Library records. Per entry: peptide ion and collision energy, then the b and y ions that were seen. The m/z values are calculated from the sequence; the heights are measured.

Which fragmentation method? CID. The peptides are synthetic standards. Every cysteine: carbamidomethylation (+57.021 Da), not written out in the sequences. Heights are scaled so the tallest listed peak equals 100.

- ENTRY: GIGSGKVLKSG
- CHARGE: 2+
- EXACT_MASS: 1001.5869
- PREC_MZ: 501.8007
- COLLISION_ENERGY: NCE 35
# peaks
840.530		31 <b9>
832.489		68 <y9>
775.467		8 <y8>
712.435		53 <b8>
688.435		19 <y7>
631.414		4 <y6>
599.351		15 <b7>
473.290		11 <y10++>
464.285		58 <b10++>
420.769		9 <b9++>
416.748		100 <y9++>
404.250		9 <y4>
388.237		8 <y8++>
372.188		2 <b5>
316.211		1 <y6++>
315.166		5 <b4>
291.166		14 <y3>
228.134		4 <b3>
171.113		15 <b2>
163.071		10 <y2>

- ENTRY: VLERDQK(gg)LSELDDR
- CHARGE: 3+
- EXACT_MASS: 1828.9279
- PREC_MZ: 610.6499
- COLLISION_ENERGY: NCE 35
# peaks
1096.611		3 <b8>
1089.553		1 <y8>
983.527		4 <b7>
865.937		21 <y13++>
847.416		35 <y7>
828.415		7 <b13++>
809.395		79 <y12++>
770.902		43 <b12++>
744.874		15 <y11++>
741.389		20 <b6>
734.332		100 <y6>
713.388		24 <b11++>
666.823		1 <y10++>
656.846		28 <b10++>
647.299		39 <y5>
592.325		45 <b9++>
548.809		49 <b8++>
545.280		9 <y8++>
518.257		42 <y4>
498.303		7 <b4>
492.267		35 <b7++>
405.173		20 <y3>
371.198		1 <b6++>
342.202		2 <b3>
290.146		33 <y2>
213.160		9 <b2>
175.119		2 <y1>

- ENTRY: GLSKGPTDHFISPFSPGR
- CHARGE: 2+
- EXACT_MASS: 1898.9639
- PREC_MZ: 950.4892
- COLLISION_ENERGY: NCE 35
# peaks
1725.859		9 <b17>
1571.785		11 <b15>
1514.739		40 <y14>
1484.753		4 <b14>
1457.717		26 <y13>
1360.664		4 <y12>
1259.617		13 <y11>
1240.632		32 <b12>
1153.600		34 <b11>
1144.590		100 <y10>
1040.516		15 <b10>
1007.531		28 <y9>
921.979		19 <y17++>
893.448		23 <b9>
865.436		51 <y16++>
863.433		11 <b17++>
860.462		32 <y8>
834.923		6 <b16++>
821.920		21 <y15++>
786.396		11 <b15++>
757.873		47 <y14++>
756.389		53 <b8>
747.378		62 <y7>
729.362		13 <y13++>
680.836		6 <y12++>
669.346		2 <b13++>
660.346		49 <y6>
641.362		4 <b7>
630.312		4 <y11++>
620.820		4 <b12++>
572.799		9 <y10++>
563.294		6 <y5>
520.762		2 <b10++>
504.269		4 <y9++>
443.261		9 <b5>
416.225		9 <y4>
386.240		4 <b4>
329.193		9 <y3>

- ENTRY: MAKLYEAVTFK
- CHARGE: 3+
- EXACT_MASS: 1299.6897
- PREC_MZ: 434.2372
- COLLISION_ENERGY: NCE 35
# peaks
970.524		2 <y8>
807.407		6 <b7>
736.370		6 <b6>
694.377		5 <y6>
607.327		3 <b5>
585.332		100 <y10++>
577.799		3 <b10++>
565.334		21 <y5>
549.813		10 <y9++>
504.265		1 <b9++>
494.297		16 <y4>
453.741		2 <b8++>
444.264		2 <b4>
404.207		15 <b7++>
395.229		26 <y3>
368.689		14 <b6++>
347.692		1 <y6++>
331.180		1 <b3>
304.167		2 <b5++>
294.181		3 <y2>
283.171		4 <y5++>
247.652		2 <y4++>
203.085		3 <b2>

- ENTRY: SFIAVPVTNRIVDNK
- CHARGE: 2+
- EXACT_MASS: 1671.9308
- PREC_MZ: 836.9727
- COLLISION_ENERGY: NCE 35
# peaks
1526.833		2 <b14>
1412.790		20 <b13>
1325.754		4 <y12>
1297.763		6 <b12>
1254.716		5 <y11>
1198.694		2 <b11>
1155.648		100 <y10>
1085.610		1 <b10>
1058.595		1 <y9>
959.527		3 <y8>
858.479		2 <y7>
815.466		2 <b8>
793.457		2 <y14++>
744.436		2 <y6>
719.922		5 <y13++>
714.419		1 <b7>
663.380		5 <y12++>
627.862		5 <y11++>
578.328		11 <y10++>
518.297		6 <b5>
475.251		1 <y4>
419.229		14 <b4>
376.183		2 <y3>
348.192		8 <b3>
261.156		5 <y2>

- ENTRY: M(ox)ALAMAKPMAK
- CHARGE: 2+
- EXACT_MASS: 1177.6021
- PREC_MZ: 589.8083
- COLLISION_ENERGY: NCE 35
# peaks
1032.504		23 <b10>
1031.574		10 <y10>
961.467		14 <b9>
960.537		27 <y9>
847.453		100 <y8>
830.426		3 <b8>
776.416		72 <y7>
733.374		19 <b7>
645.375		65 <y6>
605.279		19 <b6>
574.338		36 <y5>
534.241		20 <b5>
516.291		18 <y10++>
480.772		15 <y9++>
446.243		61 <y4>
424.230		5 <y8++>
415.717		6 <b8++>
403.201		23 <b4>
388.712		7 <y7++>
367.190		2 <b7++>
349.190		1 <y3>
332.164		56 <b3>
287.673		5 <y5++>
219.080		22 <b2>
218.150		5 <y2>

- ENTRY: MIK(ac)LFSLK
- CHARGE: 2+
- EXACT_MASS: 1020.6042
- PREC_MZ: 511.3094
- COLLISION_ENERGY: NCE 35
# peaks
890.571		10 <y7>
875.506		4 <b7>
777.487		100 <y6>
762.422		3 <b6>
675.390		5 <b5>
607.381		30 <y5>
528.321		8 <b4>
494.297		22 <y4>
445.789		12 <y7++>
438.257		1 <b7++>
415.237		29 <b3>
389.247		9 <y6++>
347.229		12 <y3>
260.197		2 <y2>
245.132		10 <b2>

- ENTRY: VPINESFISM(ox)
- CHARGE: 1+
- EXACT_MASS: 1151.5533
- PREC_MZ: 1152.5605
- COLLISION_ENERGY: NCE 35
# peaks
1053.492		11 <y9>
987.515		17 <b9>
956.439		2 <y8>
900.483		100 <b8>
843.355		10 <y7>
787.398		36 <b7>
729.312		4 <y6>
640.330		11 <b6>
600.270		3 <y5>
553.298		21 <b5>
513.238		5 <y4>
424.255		4 <b4>
366.169		2 <y3>